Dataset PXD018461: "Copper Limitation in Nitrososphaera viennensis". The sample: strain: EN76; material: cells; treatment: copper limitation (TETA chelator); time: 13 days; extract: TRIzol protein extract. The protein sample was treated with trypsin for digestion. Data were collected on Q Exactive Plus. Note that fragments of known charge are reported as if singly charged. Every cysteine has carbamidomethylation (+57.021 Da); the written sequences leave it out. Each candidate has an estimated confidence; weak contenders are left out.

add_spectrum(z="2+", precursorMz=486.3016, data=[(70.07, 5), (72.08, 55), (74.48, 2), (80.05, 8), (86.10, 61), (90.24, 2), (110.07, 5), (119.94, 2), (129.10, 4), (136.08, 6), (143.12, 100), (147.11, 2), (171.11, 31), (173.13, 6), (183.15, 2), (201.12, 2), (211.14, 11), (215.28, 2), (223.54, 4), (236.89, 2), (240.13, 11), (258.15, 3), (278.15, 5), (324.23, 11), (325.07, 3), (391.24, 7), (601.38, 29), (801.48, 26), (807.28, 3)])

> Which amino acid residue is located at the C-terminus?
The residue is lysine (K).

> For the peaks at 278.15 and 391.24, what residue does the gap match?
Taking the difference yields 113.09, in agreement with leucine or isoleucine (L/I), residue mass 113.08.

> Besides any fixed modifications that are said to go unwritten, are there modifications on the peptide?
No, none.

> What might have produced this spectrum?
  AVSIPLLMK (99%)

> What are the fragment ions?
147.11  y1
278.15  y2
391.24  y3
601.38  y5
801.48  y7
171.11  b2
258.15  b3
129.10  y1-H2O
240.13  b3-H2O
143.12  a2
173.13  int. SI-CO
183.15  int. IP-CO
201.12  int. SI
211.14  int. IP
324.23  int. IPL
70.07  imm P
72.08  imm V
86.10  imm L/I

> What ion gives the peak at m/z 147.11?
The ion y1 accounts for m/z 147.11: the last residue (K), charge 1+.

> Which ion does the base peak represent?
The ion a2 gives the peak at m/z 143.12; it corresponds to the first 2 residues (AV), charge 1+, minus CO.

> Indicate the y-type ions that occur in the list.
y1, y2, y3, y5 and y7.

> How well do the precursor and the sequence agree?
The m/z calculates to 486.3015, so the error is +0.1 ppm.